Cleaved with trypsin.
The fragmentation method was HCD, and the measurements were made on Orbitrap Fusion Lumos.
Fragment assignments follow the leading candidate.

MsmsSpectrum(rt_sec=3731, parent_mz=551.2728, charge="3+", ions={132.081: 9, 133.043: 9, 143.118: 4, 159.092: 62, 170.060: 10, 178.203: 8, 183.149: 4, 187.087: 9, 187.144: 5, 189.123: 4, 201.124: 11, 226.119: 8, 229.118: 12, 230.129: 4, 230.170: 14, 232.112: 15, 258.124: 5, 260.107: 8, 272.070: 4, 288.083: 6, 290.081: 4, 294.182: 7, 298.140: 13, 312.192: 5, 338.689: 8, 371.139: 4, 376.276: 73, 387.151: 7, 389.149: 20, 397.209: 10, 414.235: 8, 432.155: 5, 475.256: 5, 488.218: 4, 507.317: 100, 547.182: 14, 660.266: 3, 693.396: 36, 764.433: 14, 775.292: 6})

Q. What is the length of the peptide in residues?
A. Peptide length = 12 residues.

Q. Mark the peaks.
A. y1+ +K(tmt) 376.28 | y2+ +M 507.32 | y3+ +W 693.40 | y4+ +A 764.43 | b2+ +VE 229.12 | b3+ +C(cam) 389.15 | b4+ +V 488.22 | b6+ +GD 660.27 | b7+ +D 775.29 | y3-NH3++ 338.69 | b3-H2O+ 371.14 | a2+ 201.12 | internal AW-CO 230.13 | internal C(cam)V-CO 232.11 | internal AW 258.12 | internal C(cam)V 260.11 | internal EC(cam)-H2O 272.07 | internal GDD 288.08 | internal EC(cam) 290.08 | internal VGDD 387.15 | internal C(cam)VGD 432.16 | Imm-C(cam) 133.04 | Imm-W 159.09 | whole tag 230.17

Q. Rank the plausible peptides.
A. VEC(cam)VGDDIAWMK(tmt) - 99%